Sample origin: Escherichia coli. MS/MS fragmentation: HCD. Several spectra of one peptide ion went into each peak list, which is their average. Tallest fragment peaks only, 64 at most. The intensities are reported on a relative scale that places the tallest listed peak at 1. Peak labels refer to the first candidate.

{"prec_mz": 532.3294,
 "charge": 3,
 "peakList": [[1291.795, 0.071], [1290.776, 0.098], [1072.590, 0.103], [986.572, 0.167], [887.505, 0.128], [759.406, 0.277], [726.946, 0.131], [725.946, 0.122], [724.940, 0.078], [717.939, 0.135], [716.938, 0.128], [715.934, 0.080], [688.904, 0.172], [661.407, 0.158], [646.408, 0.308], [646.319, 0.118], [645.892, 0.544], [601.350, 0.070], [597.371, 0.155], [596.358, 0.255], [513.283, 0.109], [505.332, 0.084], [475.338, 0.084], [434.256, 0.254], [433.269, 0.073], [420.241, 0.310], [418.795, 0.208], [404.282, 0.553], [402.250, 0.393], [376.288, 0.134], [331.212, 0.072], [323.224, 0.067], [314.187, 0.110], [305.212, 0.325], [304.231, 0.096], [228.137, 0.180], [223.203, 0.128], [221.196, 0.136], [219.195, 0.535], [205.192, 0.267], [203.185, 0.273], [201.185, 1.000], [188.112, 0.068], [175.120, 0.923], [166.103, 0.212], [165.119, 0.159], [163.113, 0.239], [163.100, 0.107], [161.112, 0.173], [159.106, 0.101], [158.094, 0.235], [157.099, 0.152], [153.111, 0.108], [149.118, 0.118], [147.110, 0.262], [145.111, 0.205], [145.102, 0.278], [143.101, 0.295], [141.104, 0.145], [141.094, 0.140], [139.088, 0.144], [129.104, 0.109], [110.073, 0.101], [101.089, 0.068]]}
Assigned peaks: 175.120 [y1]; 331.212 [y3]; 402.250 [y4]; 646.319 [y6]; 759.406 [y7]; 596.358 [y8^2+]; 404.282 [b1]; 418.795 [b2^2+]; 475.338 [b3^2+]; 597.371 [b5^2+]; 661.407 [b7^2+]; 158.094 [y1-17]; 314.187 [y3-17]; 513.283 [y5-18]; 376.288 [a1]; 228.137 [AGV internal]; 305.212 [whole tag]
ID: (itraq8)-VK(itraq8)LDEAGVR - high, 99%
Elemental formula: C56[13C]14H123N19[15N]2O20; Theoretical neutral mass: 1593.9664 Da; Share of listed intensity explained: 33%; Bond coverage: 7 of 8; Source protein: Succinate--CoA ligase [ADP-forming] subunit alpha (sucD, P0AGE9); Protein positions: 110-118; Order not fixed by the main ion series: D4-E5